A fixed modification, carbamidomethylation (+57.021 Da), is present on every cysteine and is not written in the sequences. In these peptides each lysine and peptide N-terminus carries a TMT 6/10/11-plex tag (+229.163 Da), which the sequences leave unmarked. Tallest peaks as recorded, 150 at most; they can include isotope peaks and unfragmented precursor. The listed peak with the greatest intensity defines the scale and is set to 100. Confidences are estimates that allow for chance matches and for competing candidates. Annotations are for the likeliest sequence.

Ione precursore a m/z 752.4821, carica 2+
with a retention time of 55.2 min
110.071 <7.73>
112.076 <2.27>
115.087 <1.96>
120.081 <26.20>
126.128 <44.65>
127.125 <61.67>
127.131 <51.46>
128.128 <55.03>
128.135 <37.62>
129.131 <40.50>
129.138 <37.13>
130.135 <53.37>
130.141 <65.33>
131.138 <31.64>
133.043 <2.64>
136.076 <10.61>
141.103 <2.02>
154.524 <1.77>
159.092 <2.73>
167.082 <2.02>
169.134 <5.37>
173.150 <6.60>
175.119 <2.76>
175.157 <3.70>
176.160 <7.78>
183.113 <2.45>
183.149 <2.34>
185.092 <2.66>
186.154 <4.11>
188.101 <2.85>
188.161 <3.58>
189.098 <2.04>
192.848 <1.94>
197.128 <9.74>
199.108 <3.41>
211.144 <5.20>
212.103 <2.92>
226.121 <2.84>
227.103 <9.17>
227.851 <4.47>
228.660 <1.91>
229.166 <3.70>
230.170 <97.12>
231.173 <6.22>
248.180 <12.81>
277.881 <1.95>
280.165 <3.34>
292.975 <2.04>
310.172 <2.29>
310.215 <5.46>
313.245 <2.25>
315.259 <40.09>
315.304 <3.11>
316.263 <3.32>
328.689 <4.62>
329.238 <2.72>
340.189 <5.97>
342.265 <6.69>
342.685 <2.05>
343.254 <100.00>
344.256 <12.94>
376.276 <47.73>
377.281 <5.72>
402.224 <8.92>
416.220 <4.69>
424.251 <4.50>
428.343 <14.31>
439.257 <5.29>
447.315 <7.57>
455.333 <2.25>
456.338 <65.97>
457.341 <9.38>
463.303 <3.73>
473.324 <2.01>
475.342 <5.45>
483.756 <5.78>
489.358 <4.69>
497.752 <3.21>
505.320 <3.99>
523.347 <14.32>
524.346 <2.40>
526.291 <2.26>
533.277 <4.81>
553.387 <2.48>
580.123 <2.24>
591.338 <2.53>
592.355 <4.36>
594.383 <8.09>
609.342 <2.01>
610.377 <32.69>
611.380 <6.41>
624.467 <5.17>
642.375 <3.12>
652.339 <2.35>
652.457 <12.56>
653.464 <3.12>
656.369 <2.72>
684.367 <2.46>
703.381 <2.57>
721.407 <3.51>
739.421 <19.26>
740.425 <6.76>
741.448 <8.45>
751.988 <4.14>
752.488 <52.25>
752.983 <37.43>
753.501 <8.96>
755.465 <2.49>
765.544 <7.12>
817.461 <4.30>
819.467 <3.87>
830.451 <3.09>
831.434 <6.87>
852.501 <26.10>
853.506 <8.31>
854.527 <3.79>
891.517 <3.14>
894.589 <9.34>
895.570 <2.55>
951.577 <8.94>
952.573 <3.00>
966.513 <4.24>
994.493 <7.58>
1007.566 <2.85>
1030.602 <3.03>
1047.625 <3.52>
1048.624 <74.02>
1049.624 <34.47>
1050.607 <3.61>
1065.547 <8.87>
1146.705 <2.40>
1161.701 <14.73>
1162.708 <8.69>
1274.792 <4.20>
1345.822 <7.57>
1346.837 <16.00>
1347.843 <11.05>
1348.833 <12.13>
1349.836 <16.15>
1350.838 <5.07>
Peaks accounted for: 376.276 y(1), 523.347 y(2), 610.377 y(3), 739.421 y(4), 852.501 y(5), 951.577 y(6), 1048.624 y(7), 1161.701 y(8), 343.254 b(1), 456.338 b(2), 553.387 b(3), 652.457 b(4), 765.544 b(5), 894.589 b(6), 721.407 y(4)-18, 1030.602 y(7)-18, 315.259 a(1), 428.343 a(2), 624.467 a(4), 169.134 internal-PV-28, 183.149 internal-LP-28, 197.128 internal-PV, 211.144 internal-LP, 310.215 internal-LPV, 439.257 internal-PVLE, 120.081 imm. F, 230.170 tag ion, 126.128 tag reporter, 127.125 tag reporter, 127.131 tag reporter, 128.128 tag reporter, 128.135 tag reporter, 129.131 tag reporter, 129.138 tag reporter, 130.135 tag reporter, 130.141 tag reporter, 131.138 tag reporter, 231.173 tag ion+i, 316.263 a(1)+i, 344.256 b(1)+i, 377.281 y(1)+i, 457.341 b(2)+i, 524.346 y(2)+i, 611.380 y(3)+i, 653.464 b(4)+i, 740.425 y(4)+i, 853.506 y(5)+i, 952.573 y(6)+i, 1049.624 y(7)+i, 1162.708 y(8)+i
Call: LLPVLESFK 0.99
Calculated monoisotopic mass: 1502.9478 Da; Precursor mass error: +1.2 ppm; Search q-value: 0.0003; Measured neutral mass: 1502.950 Da; Cleavage: one end was not made by the enzyme

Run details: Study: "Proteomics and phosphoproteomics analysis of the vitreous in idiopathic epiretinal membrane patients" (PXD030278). Sample source (organism): Homo sapiens. Conditions of this sample: material: vitreous humor. Proteins were cut into peptides with trypsin. Spectra were recorded on Orbitrap Exploris 480 using HCD fragmentation.